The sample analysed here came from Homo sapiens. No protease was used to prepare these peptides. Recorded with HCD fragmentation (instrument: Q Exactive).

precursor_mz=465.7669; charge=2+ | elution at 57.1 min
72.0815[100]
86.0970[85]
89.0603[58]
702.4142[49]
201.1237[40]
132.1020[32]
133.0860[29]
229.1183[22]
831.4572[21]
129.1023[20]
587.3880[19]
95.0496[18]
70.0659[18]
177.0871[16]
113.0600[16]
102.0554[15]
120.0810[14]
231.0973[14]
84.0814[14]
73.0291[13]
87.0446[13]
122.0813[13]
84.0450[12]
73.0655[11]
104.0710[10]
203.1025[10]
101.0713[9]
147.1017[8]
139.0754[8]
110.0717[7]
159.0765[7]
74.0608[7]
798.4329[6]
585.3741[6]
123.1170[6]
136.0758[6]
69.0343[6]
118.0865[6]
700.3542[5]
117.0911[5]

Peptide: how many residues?
8 residues.

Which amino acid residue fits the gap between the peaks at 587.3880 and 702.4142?
A residue mass of 115.0269, that of aspartate (D), matches the observed gap of 115.0262.

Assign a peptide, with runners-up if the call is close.
VEDVRTVL
Assignment confidence: secure

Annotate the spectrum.
72.0815 → imm V
74.0608 → imm T
84.0450 → imm E-H2O
86.0970 → imm L/I
102.0554 → imm E
132.1020 → y1
201.1237 → a2
229.1183 → b2
587.3880 → y5
702.4142 → y6
831.4572 → y7

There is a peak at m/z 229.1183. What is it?
That's b2 at m/z 229.1183, in other words the first 2 residues (VE), charge 1+.